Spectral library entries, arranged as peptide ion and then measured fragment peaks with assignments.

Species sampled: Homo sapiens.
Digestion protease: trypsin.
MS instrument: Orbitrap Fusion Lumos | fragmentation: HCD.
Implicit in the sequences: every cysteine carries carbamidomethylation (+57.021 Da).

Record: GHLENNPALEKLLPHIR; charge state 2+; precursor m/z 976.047
166.061 4
167.093 16 a2
169.097 4 internal PA
175.119 22 y1
178.061 19
178.264 10
178.269 3
195.088 100 b2
223.155 3 internal HL-CO
235.119 10 internal PH
243.134 5 internal LE
247.083 3
251.150 5 internal HL
288.203 5 y2
290.161 7 b3-H2O
308.172 45 b3
348.203 3 internal LPH
408.188 3
409.220 4 a4
411.225 4 internal PALE
425.263 3 y3
437.215 18 b4
462.283 3
471.220 3 internal LENN
505.289 12 y4-NH3
506.235 3
516.219 3
522.315 57 y4
539.320 3 internal PALEK
551.258 8 b5
620.280 6
630.263 3
635.400 17 y5
637.305 4 a6
648.276 9 b6-NH3
665.301 17 b6
748.483 12 y6
765.487 3
816.365 3 b8-NH3
833.390 3 b8
876.578 17 y7
879.510 3
958.528 4
967.537 3 parent-NH3²⁺
1005.620 14 y8
1075.520 3 b10
1118.706 10 y9
1189.741 7 y10
1269.767 4 y11-NH3
1286.794 51 y11
1298.685 3 b12-H2O
1383.811 3 y12-NH3
1400.836 9 y12
1401.838 9 y12 M+1
1430.779 4
1497.843 3 y13-NH3
1498.852 4 y13-NH3 M+1
1514.881 11 y13
1515.881 13 y13 M+1
1626.904 4 y14-NH3
1643.923 12 y14
1644.924 13 y14 M+1
1756.997 4 y15
1758.002 6 y15 M+1
Certainty: firm, 99%

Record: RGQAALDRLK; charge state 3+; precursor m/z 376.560
110.071 10
112.087 7 Imm-R-NH3
115.087 11
120.081 14
129.102 38 y1-H2O
130.086 25 y1-NH3
140.082 3
141.102 3
147.113 23 y1
157.108 10
157.134 9
157.601 5
158.092 4
163.085 4 b3-NH3²⁺
169.097 7
171.598 10 b3²⁺
175.119 14
197.104 5 b2-NH3
214.130 21 b2
225.171 3
229.118 3 internal LD
230.113 3
231.156 19
240.134 13
243.647 3
255.109 15
260.197 7 y2
269.695 7
271.177 3
272.135 8 internal DR
272.172 4
288.203 12
290.146 3
297.167 3
301.694 5
314.194 24 a3
322.708 3 y5²⁺
325.162 8 b3-NH3
342.189 100 b3
368.201 7
385.230 67 y7-NH3²⁺
396.199 10 b4-NH3
399.272 6 y3-NH3
403.230 19
413.226 90 b4
416.298 27 y3
420.744 3
434.741 6 b8²⁺
439.241 10
443.746 3
456.267 35 a5
467.236 8 b5-NH3
484.263 33 b5
499.324 5
513.315 7 y4-H2O
514.299 12 y4-NH3
516.314 16
531.325 49 y4
587.351 4
626.398 5 y5-H2O
627.384 7 y5-NH3
644.409 48 y5
712.373 5 b7
715.446 14 y6
Certainty: firm, 99%